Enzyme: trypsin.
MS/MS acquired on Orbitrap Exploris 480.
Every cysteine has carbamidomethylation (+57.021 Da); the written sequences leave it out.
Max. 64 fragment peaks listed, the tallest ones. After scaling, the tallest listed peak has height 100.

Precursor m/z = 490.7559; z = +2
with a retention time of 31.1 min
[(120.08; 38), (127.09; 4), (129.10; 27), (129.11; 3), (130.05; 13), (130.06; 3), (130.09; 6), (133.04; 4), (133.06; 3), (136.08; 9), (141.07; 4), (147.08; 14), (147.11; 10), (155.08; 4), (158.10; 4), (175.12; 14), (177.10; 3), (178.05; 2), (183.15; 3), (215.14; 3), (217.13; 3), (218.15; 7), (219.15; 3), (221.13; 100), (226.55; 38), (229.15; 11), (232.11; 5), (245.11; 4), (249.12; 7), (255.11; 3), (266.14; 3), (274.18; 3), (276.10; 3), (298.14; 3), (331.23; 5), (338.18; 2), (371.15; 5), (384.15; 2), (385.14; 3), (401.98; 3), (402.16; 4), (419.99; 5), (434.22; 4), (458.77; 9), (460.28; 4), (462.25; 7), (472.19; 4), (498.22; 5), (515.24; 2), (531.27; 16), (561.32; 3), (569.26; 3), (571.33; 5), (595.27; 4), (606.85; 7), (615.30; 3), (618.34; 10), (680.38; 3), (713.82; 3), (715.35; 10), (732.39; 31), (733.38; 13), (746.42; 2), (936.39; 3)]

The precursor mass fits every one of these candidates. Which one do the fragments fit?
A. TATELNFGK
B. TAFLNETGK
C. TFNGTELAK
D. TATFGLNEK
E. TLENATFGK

The answer is TFNGTELAK, option C. Compare the matched b and y ions: 1 for A, 1 for B, 8 for C, 1 for D and 2 for E.

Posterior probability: 99%
Peak assignments:
m/z 147.11: y1 +K
m/z 218.15: y2 +A
m/z 331.23: y3 +L
m/z 460.28: y4 +E
m/z 561.32: y5 +T
m/z 618.34: y6 +G
m/z 732.39: y7 +N
m/z 249.12: b2 +TF
m/z 129.10: y1-H2O
m/z 130.09: y1-NH3
m/z 715.35: y7-NH3
m/z 221.13: a2
m/z 402.16: int NGTE
m/z 120.08: imm F